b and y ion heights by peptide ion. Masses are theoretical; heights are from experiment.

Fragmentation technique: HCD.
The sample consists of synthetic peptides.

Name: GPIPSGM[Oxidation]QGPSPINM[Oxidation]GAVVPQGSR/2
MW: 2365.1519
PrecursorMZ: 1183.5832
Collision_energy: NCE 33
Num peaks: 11
155.0815 90 b2
175.1190 89 y1
319.1725 63 y3
544.2838 999 y5
643.3522 220 y6
870.4792 129 y9
1050.0040 71 y21^2
1122.5248 54 b12
1131.5575 135 y11
1341.6943 106 y13
1582.8007 59 y16

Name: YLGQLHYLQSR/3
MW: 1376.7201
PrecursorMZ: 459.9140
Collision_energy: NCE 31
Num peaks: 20
175.1190 223 y1
252.1505 11 y4^2
262.1510 78 y2
277.1547 89 b2
334.1761 6 b3
356.6925 13 b6^2
390.2096 106 y3
402.2116 496 y6^2
458.7536 191 y7^2
462.2347 21 b4
503.2936 226 y4
522.7829 40 y8^2
551.2936 999 y9^2
607.8356 452 y10^2
666.3569 469 y5
712.3777 31 b6
803.4158 299 y6
916.4999 143 y7
1044.5585 2 y8
1101.5800 11 y9

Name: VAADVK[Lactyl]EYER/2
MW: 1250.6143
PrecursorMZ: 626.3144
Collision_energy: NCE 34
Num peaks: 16
171.1128 625 b2
175.1190 301 y1
242.1499 104 b3
304.1616 88 y2
357.1768 223 b4
398.6954 53 y5^2
448.2296 84 y6^2
456.2453 17 b5
467.2249 210 y3
541.2617 26 y8^2
596.2675 411 y4
796.3835 902 y5
895.4520 551 y6
1010.4789 656 y7
1081.5160 999 y8
1152.5531 450 y9

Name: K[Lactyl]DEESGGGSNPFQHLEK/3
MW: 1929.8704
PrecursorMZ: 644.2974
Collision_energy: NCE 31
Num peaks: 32
147.1128 597 y1
276.1554 102 y2
316.1503 724 b2
388.1589 183 b7^2
389.2395 110 y3
416.6696 40 b8^2
445.1929 191 b3
449.7427 801 y7^2
506.7642 99 y8^2
517.2071 83 b10^2
526.2984 183 y4
550.2802 22 y9^2
574.2355 211 b4
607.3016 38 y11^2
635.8124 238 y12^2
654.3569 90 y5
661.2675 92 b5
679.3284 96 y13^2
743.8497 142 y14^2
775.3104 28 b7
801.4254 214 y6
808.3710 58 y15^2
832.3319 75 b8
865.8845 173 y16^2
898.4781 999 y7
919.3640 87 b9
1012.5211 62 y8
1033.4069 22 b10
1099.5531 579 y9
1213.5961 75 y11
1270.6174 12 y12
1357.6495 20 y13

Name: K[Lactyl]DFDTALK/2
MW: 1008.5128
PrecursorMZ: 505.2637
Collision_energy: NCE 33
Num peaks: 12
147.1128 663 y1
260.1969 505 y2
316.1503 452 b2
331.2340 174 y3
432.2816 372 y4
463.2187 143 b3
547.3086 181 y5
578.2457 110 b4
679.2933 48 b5
694.3770 759 y6
750.3304 67 b6
809.4039 999 y7

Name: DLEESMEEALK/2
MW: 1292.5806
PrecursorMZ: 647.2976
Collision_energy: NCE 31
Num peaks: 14
147.1128 999 y1
229.1183 974 b2
260.1969 167 y2
331.2340 161 y3
358.1609 421 b3
404.1995 58 y7^2
460.2766 354 y4
487.2035 11 b4
574.2355 67 b5
589.3192 317 y5
720.3597 242 y6
807.3917 646 y7
936.4343 555 y8
1065.4768 547 y9

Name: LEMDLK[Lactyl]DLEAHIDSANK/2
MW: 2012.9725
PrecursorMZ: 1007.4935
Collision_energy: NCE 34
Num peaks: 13
147.1128 295 y1
243.1339 999 b2
261.1557 246 y2
419.2249 360 y4
489.2014 391 b4
534.2518 446 y5
647.3359 195 y6
784.3948 323 y7
855.4319 243 y8
984.4745 290 y9
1097.5586 314 y10
1212.5854 551 y11
1412.7015 337 y12

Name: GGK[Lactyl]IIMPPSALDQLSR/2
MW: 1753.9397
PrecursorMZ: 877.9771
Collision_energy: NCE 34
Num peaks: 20
115.0502 9 b2
175.1190 69 y1
262.1510 8 y2
315.1663 583 b3
375.2350 10 y3
428.2504 247 b4
445.2405 7 y8^2
493.7669 13 y9^2
503.2936 140 y4
541.3344 74 b5
542.2933 84 y10^2
618.3206 15 y5
672.3749 20 b6
731.4046 13 y6
889.4738 35 y8
986.5266 69 y9
1083.5793 999 y10
1214.6198 296 y11
1327.7039 232 y12
1440.7880 49 y13

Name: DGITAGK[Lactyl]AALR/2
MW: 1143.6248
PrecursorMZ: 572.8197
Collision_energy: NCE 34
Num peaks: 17
173.0557 42 b2
175.1190 156 y1
286.1397 101 b3
288.2030 54 y2
315.7003 9 y5^2
344.2110 26 y6^2
359.2401 64 y3
379.7296 14 y7^2
387.1874 87 b4
430.2773 170 y4
458.2245 13 b5
630.3933 75 y5
687.4148 772 y6
715.3621 6 b7
758.4519 548 y7
859.4996 999 y8
972.5837 9 y9

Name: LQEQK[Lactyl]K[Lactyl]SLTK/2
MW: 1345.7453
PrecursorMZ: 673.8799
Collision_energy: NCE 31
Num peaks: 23
147.1128 281 y1
242.1499 878 b2
248.1605 351 y2
361.2445 111 y3
371.1925 164 b3
424.7580 35 y6^2
448.2766 454 y4
450.2453 1 b6^2
488.7873 45 y7^2
499.2511 61 b4
553.3086 36 y8^2
600.8271 14 b9^2
617.3379 75 y9^2
648.3926 438 y5
699.3672 45 b5
848.5088 360 y6
899.4833 9 b6
976.5673 244 y7
986.5153 11 b7
1099.5994 8 b8
1105.6100 999 y8
1200.6471 6 b9
1233.6685 53 y9

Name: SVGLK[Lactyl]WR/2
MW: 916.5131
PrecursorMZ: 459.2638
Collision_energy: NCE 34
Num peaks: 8
175.1190 124 y1
187.1077 115 b2
244.1292 77 b3
337.7029 8 y4^2
361.1983 106 y2
561.3143 222 y3
674.3984 77 y4
731.4199 999 y5